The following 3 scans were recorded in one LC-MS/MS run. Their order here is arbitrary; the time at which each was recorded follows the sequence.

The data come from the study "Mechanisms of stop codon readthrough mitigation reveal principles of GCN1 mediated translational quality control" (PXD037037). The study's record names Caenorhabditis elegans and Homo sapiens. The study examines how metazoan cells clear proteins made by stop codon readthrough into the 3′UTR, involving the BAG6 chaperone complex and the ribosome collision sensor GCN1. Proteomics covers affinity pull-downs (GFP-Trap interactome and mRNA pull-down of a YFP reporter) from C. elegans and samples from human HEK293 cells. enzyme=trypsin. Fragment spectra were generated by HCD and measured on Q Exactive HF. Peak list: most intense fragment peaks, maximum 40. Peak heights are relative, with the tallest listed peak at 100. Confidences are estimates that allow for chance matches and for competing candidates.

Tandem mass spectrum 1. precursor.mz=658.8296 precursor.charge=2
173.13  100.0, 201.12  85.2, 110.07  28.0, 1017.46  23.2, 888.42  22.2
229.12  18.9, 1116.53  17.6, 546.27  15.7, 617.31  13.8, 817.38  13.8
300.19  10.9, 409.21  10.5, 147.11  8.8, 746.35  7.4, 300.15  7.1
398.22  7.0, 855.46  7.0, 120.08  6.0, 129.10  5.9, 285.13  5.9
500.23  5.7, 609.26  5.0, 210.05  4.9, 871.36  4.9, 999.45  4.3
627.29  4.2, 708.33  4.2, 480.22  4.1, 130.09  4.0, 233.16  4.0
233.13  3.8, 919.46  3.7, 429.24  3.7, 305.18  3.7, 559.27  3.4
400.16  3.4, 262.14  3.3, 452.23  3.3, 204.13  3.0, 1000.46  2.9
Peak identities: 110.07 -> H immonium, 120.08 -> F immonium, 129.10 -> y1-H2O, 130.09 -> y1-NH3, 147.11 -> y1, 173.13 -> a2, 201.12 -> b2, 229.12 -> int(VE), 262.14 -> y2, 285.13 -> int(HF), 300.15 -> int(VEA), 300.19 -> b3, 400.16 -> int(HFD), 409.21 -> y3, 429.24 -> b4, 500.23 -> y9-H2O++, 546.27 -> y4, 617.31 -> y5, 746.35 -> y6, 817.38 -> y7, 888.42 -> y8, 999.45 -> y9-H2O, 1017.46 -> y9, 1116.53 -> y10
Proposed peptide: SIVEAAEAHFDK - 0.99
Elution time: 86.0 minutes

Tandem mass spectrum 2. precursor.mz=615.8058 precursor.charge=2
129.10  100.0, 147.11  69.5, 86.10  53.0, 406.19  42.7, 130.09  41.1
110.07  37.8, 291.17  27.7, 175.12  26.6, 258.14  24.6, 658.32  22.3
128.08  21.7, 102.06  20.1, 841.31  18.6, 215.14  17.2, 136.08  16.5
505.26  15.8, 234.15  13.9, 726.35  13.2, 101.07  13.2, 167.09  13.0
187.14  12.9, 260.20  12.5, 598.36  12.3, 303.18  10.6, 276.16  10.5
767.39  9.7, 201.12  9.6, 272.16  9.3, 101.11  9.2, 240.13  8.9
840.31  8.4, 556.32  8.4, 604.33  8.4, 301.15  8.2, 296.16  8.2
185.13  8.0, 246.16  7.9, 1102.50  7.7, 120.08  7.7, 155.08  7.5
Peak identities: 101.11 -> a1, 129.10 -> y1-H2O, 130.09 -> y1-NH3, 136.08 -> Y immonium, 147.11 -> y1, 234.15 -> y2, 291.17 -> y3, 301.15 -> b3, 406.19 -> y4, 505.26 -> y5, 604.33 -> y6, 726.35 -> b6, 767.39 -> y7, 1102.50 -> y10
Proposed peptide: KGDYYVVN[Deamidated]GSK - 0.99
Elution time: 38.7 minutes

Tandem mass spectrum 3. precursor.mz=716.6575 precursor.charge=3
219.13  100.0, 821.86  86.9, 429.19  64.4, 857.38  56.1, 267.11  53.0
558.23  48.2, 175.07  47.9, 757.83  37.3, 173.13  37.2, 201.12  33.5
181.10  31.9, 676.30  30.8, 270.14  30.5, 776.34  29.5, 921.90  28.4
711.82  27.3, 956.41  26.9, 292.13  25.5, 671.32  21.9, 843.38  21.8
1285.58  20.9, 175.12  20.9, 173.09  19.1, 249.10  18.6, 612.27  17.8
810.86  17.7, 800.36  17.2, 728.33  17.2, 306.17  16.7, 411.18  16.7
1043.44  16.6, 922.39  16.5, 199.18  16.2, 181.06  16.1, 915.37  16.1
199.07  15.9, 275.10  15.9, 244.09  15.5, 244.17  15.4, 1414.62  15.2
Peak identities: 175.07 -> int(SS), 201.12 -> y2-H2O, 219.13 -> y2, 244.09 -> int(DQ), 249.10 -> int(HE-H2O), 267.11 -> int(HE), 275.10 -> b2-NH3, 292.13 -> b2, 306.17 -> y3, 411.18 -> b3-H2O, 429.19 -> b3, 558.23 -> b4, 671.32 -> b5, 757.83 -> b13++, 800.36 -> b6, 821.86 -> b14++, 857.38 -> b15++, 915.37 -> b7, 921.90 -> b16++, 956.41 -> b17-H2O++
Proposed peptide: YQHELEDAEGRADQAESSL - 0.99
Elution time: 82.2 minutes